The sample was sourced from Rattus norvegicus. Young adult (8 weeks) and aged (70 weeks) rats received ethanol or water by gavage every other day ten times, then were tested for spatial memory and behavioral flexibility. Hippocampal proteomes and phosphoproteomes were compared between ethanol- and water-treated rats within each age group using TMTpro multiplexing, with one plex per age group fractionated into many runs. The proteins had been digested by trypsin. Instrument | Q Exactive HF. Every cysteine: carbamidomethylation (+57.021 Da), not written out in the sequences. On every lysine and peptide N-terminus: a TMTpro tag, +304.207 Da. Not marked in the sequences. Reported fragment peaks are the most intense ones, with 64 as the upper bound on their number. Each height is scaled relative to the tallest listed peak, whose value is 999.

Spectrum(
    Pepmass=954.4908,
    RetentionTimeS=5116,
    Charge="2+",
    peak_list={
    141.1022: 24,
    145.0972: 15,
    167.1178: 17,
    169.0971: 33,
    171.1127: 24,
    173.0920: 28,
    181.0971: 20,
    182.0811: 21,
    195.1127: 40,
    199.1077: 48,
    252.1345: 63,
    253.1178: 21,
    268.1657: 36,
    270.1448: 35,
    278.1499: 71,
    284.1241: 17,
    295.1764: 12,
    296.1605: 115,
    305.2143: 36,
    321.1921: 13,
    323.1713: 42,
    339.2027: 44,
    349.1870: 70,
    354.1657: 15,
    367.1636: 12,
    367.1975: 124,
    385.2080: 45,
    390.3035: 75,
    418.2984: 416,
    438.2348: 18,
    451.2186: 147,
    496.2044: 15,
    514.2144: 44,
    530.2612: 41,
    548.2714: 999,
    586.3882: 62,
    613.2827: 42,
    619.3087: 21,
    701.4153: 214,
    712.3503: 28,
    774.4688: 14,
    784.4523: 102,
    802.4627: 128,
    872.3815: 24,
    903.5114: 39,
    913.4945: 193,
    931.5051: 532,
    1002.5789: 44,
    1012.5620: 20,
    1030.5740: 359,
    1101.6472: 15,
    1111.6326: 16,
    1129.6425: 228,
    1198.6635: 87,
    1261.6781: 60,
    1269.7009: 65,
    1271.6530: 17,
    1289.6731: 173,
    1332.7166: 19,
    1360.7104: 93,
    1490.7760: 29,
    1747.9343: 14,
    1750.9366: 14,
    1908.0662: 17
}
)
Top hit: LPADTEVVCAPPTAY
ID confidence: 99%
Modified residues: only the fixed ones; Chemical formula: C79[13C]7H135N17[15N]2O27S; Theoretical neutral mass: 1906.9671 Da; Error: -0.0 ppm; Share of listed intensity explained: 89%; Backbone bonds with an ion: 13 of 14; Precursor neutral mass: 1906.967 Da; Order not fixed by the main ion series: P2-A3
Peak identities:
internal PA-CO 141.1022
internal TA-CO 145.0972
internal PP-CO 167.1178
internal PA 169.0971
internal PT-CO 171.1127
internal TA 173.0920
internal PT-H2O 181.0971
y(1) 182.0811
internal PP 195.1127
internal PT 199.1077
internal PTA-H2O 252.1345
y(2) 253.1178
internal PTA 270.1448
internal PPT-H2O 278.1499
internal PAD 284.1241
internal PPT 296.1605
cleaved tag 305.2143
y(3) 354.1657
internal APPT 367.1975
a(1) 390.3035
b(1) 418.2984
y(4) 451.2186
internal PADTE 514.2144
y(5)-H2O 530.2612
y(5) 548.2714
b(3) 586.3882
internal PADTEV 613.2827
y(6) 619.3087
b(4) 701.4153
a(5) 774.4688
b(5)-H2O 784.4523
b(5) 802.4627
a(6) 903.5114
b(6)-H2O 913.4945
b(6) 931.5051
a(7) 1002.5789
b(7)-H2O 1012.5620
b(7) 1030.5740
a(8) 1101.6472
b(8)-H2O 1111.6326
b(8) 1129.6425
a(9) 1261.6781
b(9)-H2O 1271.6530
b(9) 1289.6731
a(10) 1332.7166
b(10) 1360.7104